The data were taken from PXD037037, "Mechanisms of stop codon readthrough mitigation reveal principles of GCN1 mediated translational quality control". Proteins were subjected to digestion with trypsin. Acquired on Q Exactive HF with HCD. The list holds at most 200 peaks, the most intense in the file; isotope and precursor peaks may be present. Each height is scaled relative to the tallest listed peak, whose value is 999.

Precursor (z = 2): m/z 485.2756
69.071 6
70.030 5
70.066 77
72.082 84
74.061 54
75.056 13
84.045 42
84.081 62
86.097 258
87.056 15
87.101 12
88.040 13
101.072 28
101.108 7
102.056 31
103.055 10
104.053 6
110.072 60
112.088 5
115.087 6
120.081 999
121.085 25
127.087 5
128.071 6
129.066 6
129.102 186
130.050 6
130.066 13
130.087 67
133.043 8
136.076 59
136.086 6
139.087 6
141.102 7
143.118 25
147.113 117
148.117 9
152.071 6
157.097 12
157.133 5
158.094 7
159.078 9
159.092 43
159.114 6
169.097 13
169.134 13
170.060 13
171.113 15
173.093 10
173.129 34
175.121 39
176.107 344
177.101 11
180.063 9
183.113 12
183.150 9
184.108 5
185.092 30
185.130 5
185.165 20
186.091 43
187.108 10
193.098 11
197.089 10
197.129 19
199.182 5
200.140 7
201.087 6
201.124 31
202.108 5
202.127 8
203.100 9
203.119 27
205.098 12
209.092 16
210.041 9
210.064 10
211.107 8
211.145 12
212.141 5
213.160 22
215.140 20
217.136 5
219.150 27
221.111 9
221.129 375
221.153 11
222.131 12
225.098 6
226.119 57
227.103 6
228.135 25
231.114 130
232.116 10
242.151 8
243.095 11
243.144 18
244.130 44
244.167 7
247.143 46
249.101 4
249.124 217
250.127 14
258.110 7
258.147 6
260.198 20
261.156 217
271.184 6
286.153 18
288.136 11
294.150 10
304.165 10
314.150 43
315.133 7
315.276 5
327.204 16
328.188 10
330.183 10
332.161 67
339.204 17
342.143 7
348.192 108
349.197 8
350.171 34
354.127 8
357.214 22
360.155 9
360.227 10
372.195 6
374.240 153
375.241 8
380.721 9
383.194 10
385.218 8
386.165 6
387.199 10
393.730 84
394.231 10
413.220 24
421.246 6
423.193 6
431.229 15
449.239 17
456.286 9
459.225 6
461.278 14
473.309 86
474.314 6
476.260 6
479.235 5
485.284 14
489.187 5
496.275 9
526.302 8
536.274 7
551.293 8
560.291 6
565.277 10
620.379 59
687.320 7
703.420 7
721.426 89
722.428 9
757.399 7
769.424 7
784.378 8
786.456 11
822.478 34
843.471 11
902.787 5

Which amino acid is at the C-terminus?
Lysine (K).

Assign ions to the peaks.
y1 (147.113), y2 (261.156), y3 (374.240), y4 (473.309), y5 (620.379), y6 (721.426), y7 (822.478), b2 (249.124), b3 (350.171), y1-18 (129.102), y1-17 (130.087), y2-18 (243.144), y2-17 (244.130), y3-17 (357.214), y4-17 (456.286), y6-18 (703.420), b2-18 (231.114), b3-18 (332.161), b4-18 (479.235), a2 (221.129), internal-VL-28 (185.165), internal-LN-28 (200.140), internal-VL (213.160), internal-FV-28 (219.150), internal-LN (228.135), internal-FV (247.143), internal-VLN (327.204), internal-TFV-18 (330.183), internal-TFV (348.192), internal-FVL (360.227), internal-TTFV (449.239), internal-TFVL (461.278), imm. V (72.082), imm. T (74.061), imm. K-17 (84.081), imm. L/I (86.097), imm. N (87.056), imm. K (101.108), imm. F (120.081), imm. L/I M+1 (87.101), imm. F M+1 (121.085), y1 M+1 (148.117), a2 M+1 (222.131), b2-18 M+1 (232.116), b2 M+1 (250.127), internal-TFV M+1 (349.197), y3 M+1 (375.241), y4 M+1 (474.314), y6 M+1 (722.428)

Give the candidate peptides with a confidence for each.
* FTTFVLNK | 0.99

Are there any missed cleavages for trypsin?
Zero.

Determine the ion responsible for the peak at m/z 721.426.
The annotation at m/z 721.426 is y6, which stands for the last 6 residues (TFVLNK), charge 1+.

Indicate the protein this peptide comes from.
CUB-like domain-containing protein (CELE_K08D8.6, G5ECH9, Caenorhabditis elegans), residues 338 to 345.